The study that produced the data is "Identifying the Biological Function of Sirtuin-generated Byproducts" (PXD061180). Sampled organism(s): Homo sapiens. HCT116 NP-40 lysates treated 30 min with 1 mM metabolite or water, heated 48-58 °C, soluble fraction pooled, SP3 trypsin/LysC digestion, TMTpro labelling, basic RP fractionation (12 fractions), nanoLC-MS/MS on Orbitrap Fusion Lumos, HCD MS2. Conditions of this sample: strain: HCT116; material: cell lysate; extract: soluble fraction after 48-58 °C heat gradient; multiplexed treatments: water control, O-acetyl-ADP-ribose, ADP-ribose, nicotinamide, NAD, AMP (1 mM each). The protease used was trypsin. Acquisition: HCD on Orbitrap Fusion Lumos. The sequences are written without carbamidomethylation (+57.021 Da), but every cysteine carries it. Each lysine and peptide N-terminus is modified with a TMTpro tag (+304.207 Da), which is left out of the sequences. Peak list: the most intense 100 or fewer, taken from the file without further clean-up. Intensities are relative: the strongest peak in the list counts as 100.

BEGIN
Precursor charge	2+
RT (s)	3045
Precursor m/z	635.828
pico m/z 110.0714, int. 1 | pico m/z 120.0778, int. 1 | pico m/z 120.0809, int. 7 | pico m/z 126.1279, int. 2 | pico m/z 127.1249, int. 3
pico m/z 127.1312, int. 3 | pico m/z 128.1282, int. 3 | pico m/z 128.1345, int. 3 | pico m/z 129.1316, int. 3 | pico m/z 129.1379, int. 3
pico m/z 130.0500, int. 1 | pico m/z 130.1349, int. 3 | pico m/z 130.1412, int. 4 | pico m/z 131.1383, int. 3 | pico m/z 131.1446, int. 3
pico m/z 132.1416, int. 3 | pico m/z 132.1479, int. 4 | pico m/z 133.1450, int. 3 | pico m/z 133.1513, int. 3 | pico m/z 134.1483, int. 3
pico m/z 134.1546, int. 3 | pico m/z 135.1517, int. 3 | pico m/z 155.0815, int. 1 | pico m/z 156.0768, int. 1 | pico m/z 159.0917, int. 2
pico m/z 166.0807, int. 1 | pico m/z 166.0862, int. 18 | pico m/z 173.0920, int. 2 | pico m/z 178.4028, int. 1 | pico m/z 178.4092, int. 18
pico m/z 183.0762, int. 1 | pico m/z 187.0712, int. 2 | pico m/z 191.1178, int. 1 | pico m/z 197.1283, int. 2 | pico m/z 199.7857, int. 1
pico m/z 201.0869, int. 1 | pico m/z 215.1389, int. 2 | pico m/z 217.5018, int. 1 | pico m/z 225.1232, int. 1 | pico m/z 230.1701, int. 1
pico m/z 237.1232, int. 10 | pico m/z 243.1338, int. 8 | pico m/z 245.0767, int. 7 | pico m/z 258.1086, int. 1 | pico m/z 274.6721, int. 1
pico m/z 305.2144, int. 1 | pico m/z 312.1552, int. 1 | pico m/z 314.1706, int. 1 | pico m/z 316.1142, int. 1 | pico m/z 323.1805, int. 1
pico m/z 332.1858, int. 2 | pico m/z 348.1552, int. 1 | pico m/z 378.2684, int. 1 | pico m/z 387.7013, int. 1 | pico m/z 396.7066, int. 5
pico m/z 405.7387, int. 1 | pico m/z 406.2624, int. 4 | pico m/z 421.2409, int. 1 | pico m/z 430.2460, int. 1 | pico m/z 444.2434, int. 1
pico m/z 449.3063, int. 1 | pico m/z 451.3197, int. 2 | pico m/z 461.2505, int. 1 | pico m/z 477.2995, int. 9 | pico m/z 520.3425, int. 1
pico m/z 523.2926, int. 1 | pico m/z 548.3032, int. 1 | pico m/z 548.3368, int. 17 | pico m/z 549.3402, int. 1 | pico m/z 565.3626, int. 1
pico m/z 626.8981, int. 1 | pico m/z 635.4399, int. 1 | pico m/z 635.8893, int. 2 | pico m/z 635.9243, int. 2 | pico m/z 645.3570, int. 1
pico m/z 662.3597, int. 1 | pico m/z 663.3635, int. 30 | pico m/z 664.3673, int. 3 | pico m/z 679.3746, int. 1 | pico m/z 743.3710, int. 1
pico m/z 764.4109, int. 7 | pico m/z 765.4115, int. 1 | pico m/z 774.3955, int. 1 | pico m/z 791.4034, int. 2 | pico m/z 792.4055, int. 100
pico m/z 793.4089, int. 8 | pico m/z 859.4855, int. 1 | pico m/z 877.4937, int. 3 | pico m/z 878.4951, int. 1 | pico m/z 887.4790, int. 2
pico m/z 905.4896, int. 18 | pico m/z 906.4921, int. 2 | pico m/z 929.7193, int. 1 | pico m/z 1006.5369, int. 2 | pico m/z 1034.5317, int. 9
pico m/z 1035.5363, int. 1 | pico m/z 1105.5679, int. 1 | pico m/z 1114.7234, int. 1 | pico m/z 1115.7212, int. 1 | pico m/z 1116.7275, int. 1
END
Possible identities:
#1 TAADELEAF	confident, 99%
Modifications: only the fixed ones | Chemical formula: C50[13C]7H88N10[15N]2O20 | Calculated mass: 1269.6413 Da | Explained intensity: 85% | Bond coverage: 8 of 8 | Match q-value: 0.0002 | Species: Homo sapiens | Measured neutral mass: 1269.641 Da | Termini: one end was not made by the enzyme
Peak annotations: F immonium 120.0809 | tag reporter 126.1279 | tag reporter 127.1249 | tag reporter 127.1312 | tag reporter 128.1282 | tag reporter 128.1345 | tag reporter 129.1316 | tag reporter 129.1379 | tag reporter 130.1349 | tag reporter 130.1412 | tag reporter 131.1383 | tag reporter 131.1446 | tag reporter 132.1416 | tag reporter 132.1479 | tag reporter 133.1450 | tag reporter 133.1513 | tag reporter 134.1483 | tag reporter 134.1546 | tag reporter 135.1517 | y1 166.0862 | int. EA-CO 173.0920 | int. EA-H2O 183.0762 | int. AD 187.0712 | int. EA 201.0869 | int. EL-CO 215.1389 | int. EL-H2O 225.1232 | y2 237.1232 | int. EL 243.1338 | int. DE 245.0767 | int. AAD 258.1086 | intact tag 305.2144 | int. LEA 314.1706 | int. ADE 316.1142 | y3-H2O 348.1552 | a1 378.2684 | b1 406.2624 | a2 449.3063 | b2 477.2995 | a3 520.3425 | b3 548.3368 | b3+i 549.3402 | b4-H2O 645.3570 | b4 663.3635 | b4+i 664.3673 | a5 764.4109 | a5+i 765.4115 | b5-H2O 774.3955 | b5 792.4055 | b5+i 793.4089 | a6 877.4937 | a6+i 878.4951 | b6-H2O 887.4790 | b6 905.4896 | b6+i 906.4921 | a7 1006.5369 | b7 1034.5317 | b7+i 1035.5363 | b8 1105.5679